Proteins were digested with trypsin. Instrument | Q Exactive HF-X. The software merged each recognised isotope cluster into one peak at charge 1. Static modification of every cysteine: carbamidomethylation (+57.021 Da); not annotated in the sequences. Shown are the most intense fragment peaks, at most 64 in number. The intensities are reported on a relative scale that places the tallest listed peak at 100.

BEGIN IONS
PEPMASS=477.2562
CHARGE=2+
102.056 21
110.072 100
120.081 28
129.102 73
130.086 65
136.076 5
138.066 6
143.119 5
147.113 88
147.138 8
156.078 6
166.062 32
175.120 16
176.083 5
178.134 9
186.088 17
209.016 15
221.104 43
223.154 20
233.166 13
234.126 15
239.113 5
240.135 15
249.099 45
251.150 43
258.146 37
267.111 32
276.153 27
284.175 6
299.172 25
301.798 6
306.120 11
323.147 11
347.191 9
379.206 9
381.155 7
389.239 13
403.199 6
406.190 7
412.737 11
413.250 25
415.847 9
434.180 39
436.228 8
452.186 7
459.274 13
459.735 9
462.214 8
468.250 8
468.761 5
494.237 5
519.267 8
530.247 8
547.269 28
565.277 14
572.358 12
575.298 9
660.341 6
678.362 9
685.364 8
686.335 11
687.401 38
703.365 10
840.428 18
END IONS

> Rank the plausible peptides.
LHQLDAEK, 98%

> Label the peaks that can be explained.
y1 at 147.113 | y2 at 276.153 | y3 at 347.191 | y4 at 462.214 | y5 at 575.298 | y6 at 703.365 | y7 at 840.428 | b2 at 251.150 | b3 at 379.206 | b6 at 678.362 | y1-H2O at 129.102 | y1-NH3 at 130.086 | y2-H2O at 258.146 | y6-H2O at 685.364 | y6-NH3 at 686.335 | b6-H2O at 660.341 | a2 at 223.154 | precursor-H2O^2+ at 468.250 | int. HQLD at 494.237 | immonium E at 102.056 | immonium H at 110.072

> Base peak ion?
Peak m/z 110.072 -> immonium H: the immonium ion of histidine.

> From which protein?
Tripeptidyl-peptidase 2 (Tpp2, Q64560), residues 1060 to 1067.